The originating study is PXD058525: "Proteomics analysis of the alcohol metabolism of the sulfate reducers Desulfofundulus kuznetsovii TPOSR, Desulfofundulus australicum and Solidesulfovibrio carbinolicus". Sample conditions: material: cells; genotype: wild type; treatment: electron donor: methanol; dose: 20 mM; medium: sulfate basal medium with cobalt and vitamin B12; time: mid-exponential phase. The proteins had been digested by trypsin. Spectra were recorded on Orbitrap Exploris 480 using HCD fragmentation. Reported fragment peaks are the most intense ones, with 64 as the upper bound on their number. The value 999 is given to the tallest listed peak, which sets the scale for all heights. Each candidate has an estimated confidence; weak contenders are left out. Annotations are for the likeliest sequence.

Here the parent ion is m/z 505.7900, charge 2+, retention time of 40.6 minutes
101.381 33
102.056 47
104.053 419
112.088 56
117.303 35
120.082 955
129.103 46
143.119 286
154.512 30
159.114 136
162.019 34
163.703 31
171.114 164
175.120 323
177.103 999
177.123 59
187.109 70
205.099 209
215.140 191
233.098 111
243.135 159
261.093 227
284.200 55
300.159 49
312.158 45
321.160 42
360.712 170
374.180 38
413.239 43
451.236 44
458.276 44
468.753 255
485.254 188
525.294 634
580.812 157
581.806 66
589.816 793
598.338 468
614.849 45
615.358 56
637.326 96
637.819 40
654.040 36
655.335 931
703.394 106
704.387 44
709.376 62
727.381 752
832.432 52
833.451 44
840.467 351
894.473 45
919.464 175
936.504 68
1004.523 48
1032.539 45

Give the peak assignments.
[(102.056, "Imm-E"), (112.088, "Imm-R-NH3"), (120.082, "Imm-F"), (143.119, "a2"), (171.114, "b2"), (175.120, "y1"), (284.200, "b3"), (321.160, "y2-NH3"), (413.239, "b4"), (485.254, "y3"), (598.338, "y4"), (709.376, "y5-H2O"), (727.381, "y5"), (840.467, "y6")]

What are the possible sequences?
{"GLIELFYR": "99%"}

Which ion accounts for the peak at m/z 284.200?
Peak m/z 284.200 -> b3: the first 3 residues (GLI), charge 1+.

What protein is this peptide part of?
histidine kinase (C3Y92_07685, A0A4P6HJS1, Solidesulfovibrio carbinolicus), residues 139 to 146.